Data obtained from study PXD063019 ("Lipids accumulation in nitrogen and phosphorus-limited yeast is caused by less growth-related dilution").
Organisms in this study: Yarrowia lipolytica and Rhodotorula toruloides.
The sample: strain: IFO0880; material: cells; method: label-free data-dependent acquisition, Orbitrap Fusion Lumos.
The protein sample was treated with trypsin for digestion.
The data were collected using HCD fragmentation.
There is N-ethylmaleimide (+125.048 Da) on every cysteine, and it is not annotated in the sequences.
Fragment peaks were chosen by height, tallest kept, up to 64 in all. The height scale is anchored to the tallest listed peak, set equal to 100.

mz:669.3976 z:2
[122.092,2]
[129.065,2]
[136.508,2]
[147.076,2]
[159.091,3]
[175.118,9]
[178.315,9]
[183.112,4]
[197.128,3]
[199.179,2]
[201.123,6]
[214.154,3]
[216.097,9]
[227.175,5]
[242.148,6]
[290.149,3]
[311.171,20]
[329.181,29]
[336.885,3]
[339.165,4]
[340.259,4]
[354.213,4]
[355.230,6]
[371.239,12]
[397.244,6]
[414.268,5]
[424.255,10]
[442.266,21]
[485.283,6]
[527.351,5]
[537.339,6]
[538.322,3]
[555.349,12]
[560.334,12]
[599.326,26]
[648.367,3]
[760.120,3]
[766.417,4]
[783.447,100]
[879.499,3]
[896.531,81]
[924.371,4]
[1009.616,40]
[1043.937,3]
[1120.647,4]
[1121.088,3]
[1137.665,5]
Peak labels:
y1: 175.118
y3: 371.239
y4: 485.283
y5: 599.326
y7: 783.447
y8: 896.531
y9: 1009.616
y10: 1137.665
b2: 201.123
b3: 329.181
b4: 442.266
b5: 555.349
y3-NH3: 354.213
y7-NH3: 766.417
y8-NH3: 879.499
y10-NH3: 1120.647
b2-H2O: 183.112
b3-H2O: 311.171
b4-H2O: 424.255
b5-H2O: 537.339
b5-NH3: 538.322
a4: 414.268
a5: 527.351
PV internal: 197.128
LL-CO internal: 199.179
QL-CO internal: 214.154
SQ internal: 216.097
LL internal: 227.175
QL internal: 242.148
LLL internal: 340.259
Candidate: LSQLLLANNPVR, secure, 99%
Modified residues: none; Calculated monoisotopic mass: 1336.7827 Da; Error: -1.5 ppm; Explained intensity: 86%; Bond coverage: 8 of 11; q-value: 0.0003; Measured neutral mass: 1336.781 Da; Residues the ladder does not order: L1-S2, L6-A7, P10-V11